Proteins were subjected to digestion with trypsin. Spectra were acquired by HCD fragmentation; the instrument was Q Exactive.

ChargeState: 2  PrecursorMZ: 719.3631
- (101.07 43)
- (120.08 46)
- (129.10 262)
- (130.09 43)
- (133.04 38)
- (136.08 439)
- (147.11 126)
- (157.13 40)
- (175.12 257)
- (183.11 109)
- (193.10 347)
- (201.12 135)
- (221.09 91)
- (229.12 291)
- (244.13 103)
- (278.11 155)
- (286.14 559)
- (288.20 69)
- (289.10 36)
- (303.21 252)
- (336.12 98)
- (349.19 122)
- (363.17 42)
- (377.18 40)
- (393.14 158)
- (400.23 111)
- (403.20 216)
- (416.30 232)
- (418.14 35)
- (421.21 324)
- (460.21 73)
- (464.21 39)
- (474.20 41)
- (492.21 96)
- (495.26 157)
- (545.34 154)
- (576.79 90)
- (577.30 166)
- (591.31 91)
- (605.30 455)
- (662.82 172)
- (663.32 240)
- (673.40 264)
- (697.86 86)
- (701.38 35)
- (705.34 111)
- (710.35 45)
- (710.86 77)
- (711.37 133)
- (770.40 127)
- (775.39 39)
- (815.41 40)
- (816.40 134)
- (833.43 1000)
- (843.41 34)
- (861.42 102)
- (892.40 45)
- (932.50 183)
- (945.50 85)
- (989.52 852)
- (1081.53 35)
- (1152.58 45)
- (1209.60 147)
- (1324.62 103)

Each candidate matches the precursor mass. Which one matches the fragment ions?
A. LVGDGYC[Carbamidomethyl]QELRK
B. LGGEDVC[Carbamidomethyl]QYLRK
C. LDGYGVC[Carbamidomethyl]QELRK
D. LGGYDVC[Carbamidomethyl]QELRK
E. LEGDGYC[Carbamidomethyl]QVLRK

Best fit: C

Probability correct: 99%
Annotation: y(1) = 147.11, y(2) = 303.21, y(3) = 416.30, y(4) = 545.34, y(5) = 673.40, y(6) = 833.43, y(7) = 932.50, y(8) = 989.52, y(8)++ = 495.26, y(9) = 1152.58, y(9)++ = 576.79, y(10) = 1209.60, y(11) = 1324.62, y(11)++ = 662.82, b(2) = 229.12, b(3) = 286.14, y(1)-H2O = 129.10, y(1)-NH3 = 130.09, y(6)-NH3 = 816.40, a(2) = 201.12, precursor-H2O++ = 710.35, GY-CO internal = 193.10, GY internal = 221.09, GYG internal = 278.11, C[Carbamidomethyl]Q internal = 289.10, DGY internal = 336.12, GYGV internal = 377.18, DGYG internal = 393.14, C[Carbamidomethyl]QE internal = 418.14, Q immonium = 101.07, C(cam) immonium = 133.04, Y immonium = 136.08, y(11)++ iso1 = 663.32, precursor-H2O++ iso1 = 710.86